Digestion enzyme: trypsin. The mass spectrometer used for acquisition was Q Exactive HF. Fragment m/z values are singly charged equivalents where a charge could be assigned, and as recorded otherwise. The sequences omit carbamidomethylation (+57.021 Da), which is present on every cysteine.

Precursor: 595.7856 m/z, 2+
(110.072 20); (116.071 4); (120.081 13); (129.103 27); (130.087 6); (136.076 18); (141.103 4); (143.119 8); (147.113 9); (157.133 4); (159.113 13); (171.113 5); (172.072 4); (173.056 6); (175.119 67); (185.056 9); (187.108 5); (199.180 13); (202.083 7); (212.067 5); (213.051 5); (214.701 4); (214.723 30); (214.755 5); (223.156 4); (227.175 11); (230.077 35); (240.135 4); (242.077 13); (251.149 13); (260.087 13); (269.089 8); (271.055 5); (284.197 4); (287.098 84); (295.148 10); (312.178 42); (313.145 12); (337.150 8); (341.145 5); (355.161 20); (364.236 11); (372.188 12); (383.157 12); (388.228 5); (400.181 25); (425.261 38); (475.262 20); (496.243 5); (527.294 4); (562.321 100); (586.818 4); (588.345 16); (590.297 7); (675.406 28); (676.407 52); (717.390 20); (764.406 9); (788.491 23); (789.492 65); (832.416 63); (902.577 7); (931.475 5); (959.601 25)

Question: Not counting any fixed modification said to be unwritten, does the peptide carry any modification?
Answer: No reportable modification.

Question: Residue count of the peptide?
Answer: 11 residues in total.

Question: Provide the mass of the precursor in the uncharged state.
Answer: (m/z − 1.00728) × 2 = 1189.557 Da.

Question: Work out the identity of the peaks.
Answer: 175.12 is y1 +R | 388.23 is y3 +NV | 475.26 is y4 +S | 588.35 is y5 +L | 717.39 is y6 +E | 832.42 is y7 +D | 931.48 is y8 +V | 173.06 is b2 +GD | 260.09 is b3 +S | 242.08 is b3-H2O | 341.15 is b4-H2O

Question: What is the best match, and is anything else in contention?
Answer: GDSVDELSNVR
Est. probability: 0.99

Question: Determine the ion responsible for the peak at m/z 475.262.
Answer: The peak at m/z 475.262 is assigned to y4, which represents the last 4 residues (SNVR), charge 1+.

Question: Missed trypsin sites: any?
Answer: None present.

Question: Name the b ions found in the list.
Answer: b2 and b3.